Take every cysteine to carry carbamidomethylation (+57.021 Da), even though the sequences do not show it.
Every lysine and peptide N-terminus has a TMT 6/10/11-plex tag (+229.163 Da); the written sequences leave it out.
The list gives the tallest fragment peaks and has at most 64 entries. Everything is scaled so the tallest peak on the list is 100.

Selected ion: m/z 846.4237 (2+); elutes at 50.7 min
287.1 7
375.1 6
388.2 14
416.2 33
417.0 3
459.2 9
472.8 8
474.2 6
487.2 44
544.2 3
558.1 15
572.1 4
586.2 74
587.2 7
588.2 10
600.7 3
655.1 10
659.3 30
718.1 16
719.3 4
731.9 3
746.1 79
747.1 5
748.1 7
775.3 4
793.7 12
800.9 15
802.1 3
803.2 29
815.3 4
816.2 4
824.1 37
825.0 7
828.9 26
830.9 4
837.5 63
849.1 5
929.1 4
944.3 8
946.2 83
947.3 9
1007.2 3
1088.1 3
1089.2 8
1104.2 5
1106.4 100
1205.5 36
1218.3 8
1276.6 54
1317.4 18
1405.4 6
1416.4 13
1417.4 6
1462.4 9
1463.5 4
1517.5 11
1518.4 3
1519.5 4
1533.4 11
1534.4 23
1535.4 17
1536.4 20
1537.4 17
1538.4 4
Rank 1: GEAVCPTCNVVTR - high, 99%
Mods: only the fixed ones
Elemental formula: C66[13C]4H119N20[15N]O23S2
Theoretical neutral mass: 1690.8334 Da
Explained intensity: 70%
Bonds covered: 12 of 12
Species: Mus musculus
Observed mass: 1690.833 Da
Stretches of unproven order: none
Interpreted peaks:
287.1  b1
375.1  y3
388.2  a2
416.2  b2
417.0  b2 isotope
459.2  a3
474.2  y4
487.2  b3
558.1  a4
586.2  b4
587.2  b4 isotope
588.2  y5
718.1  a5
746.1  b5
747.1  b5 isotope
748.1  y6
815.3  a6
837.5  precursor-H2O++
849.1  y7
944.3  b7
946.2  y8
947.3  y8 isotope
1089.2  y9-NH3
1104.2  b8
1106.4  y9
1205.5  y10
1218.3  b9
1276.6  y11
1317.4  b10
1405.4  y12
1416.4  b11
1417.4  b11 isotope
1517.5  b12
1518.4  b12 isotope

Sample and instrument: The material is from Mus musculus. The digestion used trypsin. Fragmentation: CID. Fragments were measured at unit resolution, so match them within 0.5 m/z.